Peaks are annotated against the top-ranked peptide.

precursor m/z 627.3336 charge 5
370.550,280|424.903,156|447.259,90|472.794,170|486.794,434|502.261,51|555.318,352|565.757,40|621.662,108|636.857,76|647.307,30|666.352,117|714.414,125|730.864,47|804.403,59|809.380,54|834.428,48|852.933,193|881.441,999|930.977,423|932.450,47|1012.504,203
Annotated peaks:
881.441,y15++
486.794,b9++
930.977,y16++
555.318,b10++
370.550,b10+++
1012.504,y17++
852.933,y14++
424.903,b11+++
666.352,y11++
636.857,b11++
804.403,y13++
730.864,y12++
Plausible peptides:
1) RRPPTGPPLHYVGPFEFRLQNEGNTPR 90%
Modified residues: none
Molecular formula: C141H214N44O38
Monoisotopic mass: 3131.6166 Da
Precursor error: +4.8 ppm
Matched intensity: 81%
Cleavages seen: 8 of 26
Neutral mass: 3131.632 Da
Order taken from the database: R1-L9, F17-R27

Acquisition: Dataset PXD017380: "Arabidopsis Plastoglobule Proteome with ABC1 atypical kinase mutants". Taxonomy: Arabidopsis thaliana. Conditions of this sample: strain: Col-0; time: 2.5 weeks growth; medium: soil, 16 hour photoperiod. Protein digestion was performed with trypsin. Instrument for these spectra: Q Exactive.